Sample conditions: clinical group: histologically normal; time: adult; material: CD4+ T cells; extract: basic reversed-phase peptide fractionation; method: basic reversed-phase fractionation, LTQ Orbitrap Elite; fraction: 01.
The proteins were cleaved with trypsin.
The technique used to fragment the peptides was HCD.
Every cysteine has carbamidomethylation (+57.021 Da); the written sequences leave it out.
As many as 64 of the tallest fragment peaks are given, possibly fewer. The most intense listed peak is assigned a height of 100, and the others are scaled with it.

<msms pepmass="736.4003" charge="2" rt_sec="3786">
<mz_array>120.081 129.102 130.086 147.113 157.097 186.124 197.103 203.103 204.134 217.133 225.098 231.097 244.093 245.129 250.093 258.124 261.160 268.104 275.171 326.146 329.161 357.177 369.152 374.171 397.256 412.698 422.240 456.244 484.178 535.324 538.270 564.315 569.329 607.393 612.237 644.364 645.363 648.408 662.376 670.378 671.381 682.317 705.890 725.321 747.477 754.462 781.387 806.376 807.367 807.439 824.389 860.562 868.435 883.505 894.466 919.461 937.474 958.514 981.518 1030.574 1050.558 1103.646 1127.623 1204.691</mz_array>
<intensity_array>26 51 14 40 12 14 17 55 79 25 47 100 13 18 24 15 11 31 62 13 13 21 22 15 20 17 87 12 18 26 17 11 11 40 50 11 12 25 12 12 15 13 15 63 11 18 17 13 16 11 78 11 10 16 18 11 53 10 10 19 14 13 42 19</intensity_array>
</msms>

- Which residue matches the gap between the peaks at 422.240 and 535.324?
  They sit 113.084 apart, and that matches leucine or isoleucine (L/I) (residue mass 113.084).

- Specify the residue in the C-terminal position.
  Lysine, K.

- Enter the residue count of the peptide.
  13 amino acid residues.

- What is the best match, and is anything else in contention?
  [+43.0058]-SHTDQLVLIFAGK
Estimated probability: 99%
Alternatives: n/a

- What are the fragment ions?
  147.113 is y1, 204.134 is y2, 275.171 is y3, 422.240 is y4, 535.324 is y5, 648.408 is y6, 747.477 is y7, 860.562 is y8, 1103.646 is y10, 1204.691 is y11, 671.381 is y12²⁺, 268.104 is b2, 369.152 is b3, 484.178 is b4, 612.237 is b5, 725.321 is b6, 824.389 is b7, 412.698 is b7²⁺, 937.474 is b8, 1050.558 is b9, 129.102 is y1-H2O, 130.086 is y1-NH3, 186.124 is y2-H2O, 662.376 is y12-H2O²⁺, 250.093 is b2-H2O, 806.376 is b7-H2O, 807.367 is b7-NH3, 919.461 is b8-H2O, 244.093 is internal DQ, 261.160 is internal IF, 357.177 is internal DQL, 456.244 is internal DQLV, 120.081 is immonium F
Likely interfering peptide: TEIPFEFPLHLK/2 at m/z 735.90, with 231.097 is b2, 397.256 is y3, 607.393 is y5, 754.462 is y6, 883.505 is y7, 1030.574 is y8, 1127.623 is y9